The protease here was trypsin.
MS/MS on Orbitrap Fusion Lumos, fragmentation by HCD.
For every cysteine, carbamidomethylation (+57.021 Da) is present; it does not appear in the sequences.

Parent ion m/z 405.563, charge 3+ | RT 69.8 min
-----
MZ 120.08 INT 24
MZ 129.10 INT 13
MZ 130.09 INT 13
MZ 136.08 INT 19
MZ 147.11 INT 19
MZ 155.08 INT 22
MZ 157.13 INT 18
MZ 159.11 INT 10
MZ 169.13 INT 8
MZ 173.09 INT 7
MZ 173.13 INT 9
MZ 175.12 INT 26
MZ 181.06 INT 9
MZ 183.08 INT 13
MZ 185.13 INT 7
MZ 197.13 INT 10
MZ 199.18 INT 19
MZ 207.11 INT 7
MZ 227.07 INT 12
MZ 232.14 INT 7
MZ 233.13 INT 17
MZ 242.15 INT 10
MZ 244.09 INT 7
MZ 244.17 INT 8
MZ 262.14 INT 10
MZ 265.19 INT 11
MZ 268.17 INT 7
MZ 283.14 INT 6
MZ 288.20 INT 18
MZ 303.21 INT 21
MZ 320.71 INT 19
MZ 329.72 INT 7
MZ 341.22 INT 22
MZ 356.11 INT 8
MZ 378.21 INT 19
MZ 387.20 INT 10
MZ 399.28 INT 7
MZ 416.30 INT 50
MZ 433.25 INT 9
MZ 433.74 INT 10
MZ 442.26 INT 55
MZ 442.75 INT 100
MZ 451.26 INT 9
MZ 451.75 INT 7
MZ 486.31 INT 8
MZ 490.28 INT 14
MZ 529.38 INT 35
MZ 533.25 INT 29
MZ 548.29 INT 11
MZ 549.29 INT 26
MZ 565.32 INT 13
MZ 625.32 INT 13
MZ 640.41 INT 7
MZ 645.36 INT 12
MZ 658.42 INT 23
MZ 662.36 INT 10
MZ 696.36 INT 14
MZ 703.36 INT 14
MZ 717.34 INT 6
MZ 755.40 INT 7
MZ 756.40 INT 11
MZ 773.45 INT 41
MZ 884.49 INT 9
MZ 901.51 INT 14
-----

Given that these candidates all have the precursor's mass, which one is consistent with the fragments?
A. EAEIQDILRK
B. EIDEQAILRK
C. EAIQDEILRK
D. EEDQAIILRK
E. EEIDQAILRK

C
Matches (b and y ions) = 5 for A, 5 for B, 10 for C, 5 for D and 5 for E.

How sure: secure
Ions assigned: y1-H2O 129.10, y1-NH3 130.09, y1 147.11, int. AI-CO 157.13, a2 173.09, b2-H2O 183.08, int. AI 185.13, int. IQ 242.15, int. QD 244.09, y4 2+ 265.19, y2 303.21, y5-H2O 2+ 320.71, y5 2+ 329.72, y3-NH3 399.28, y3 416.30, y7-H2O 2+ 442.26, y7-NH3 2+ 442.75, y7 2+ 451.26, y4 529.38, y5-H2O 640.41, y5 658.42, y6 773.45, y7-NH3 884.49, y7 901.51